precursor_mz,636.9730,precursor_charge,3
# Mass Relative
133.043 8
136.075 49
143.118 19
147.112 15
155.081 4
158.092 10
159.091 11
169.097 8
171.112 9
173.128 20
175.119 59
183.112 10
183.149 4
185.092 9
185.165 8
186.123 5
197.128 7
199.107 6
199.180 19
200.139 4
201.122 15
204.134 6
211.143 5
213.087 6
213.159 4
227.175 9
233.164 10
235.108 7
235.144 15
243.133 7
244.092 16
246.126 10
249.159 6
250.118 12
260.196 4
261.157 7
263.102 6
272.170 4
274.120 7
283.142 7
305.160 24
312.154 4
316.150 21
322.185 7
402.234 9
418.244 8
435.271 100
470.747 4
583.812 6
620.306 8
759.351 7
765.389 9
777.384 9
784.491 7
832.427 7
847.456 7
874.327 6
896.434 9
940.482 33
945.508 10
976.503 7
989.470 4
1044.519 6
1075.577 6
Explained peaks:
- y1, 175.119
- y8, 940.482
- y8²⁺, 470.747
- y1-NH3, 158.092
- b3-H2O, 244.092
- C(cam) immonium, 133.043
Likeliest peptide: SSSSSFC(+57.02)IIPSLETHTR, probability 55%
Measured neutral mass: 1907.897 Da

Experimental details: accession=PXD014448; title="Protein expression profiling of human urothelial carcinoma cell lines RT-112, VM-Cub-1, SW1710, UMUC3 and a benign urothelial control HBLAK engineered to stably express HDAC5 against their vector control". The biological source of the sample is Homo sapiens. Recorded for this sample: strain: VM-CUB-1; material: cultured cells; genotype: empty vector control; health: urothelial carcinoma; medium: DMEM GlutaMAX with 10% fetal calf serum. Digested with trypsin. The spectra come from Q Exactive, and fragmentation was by HCD.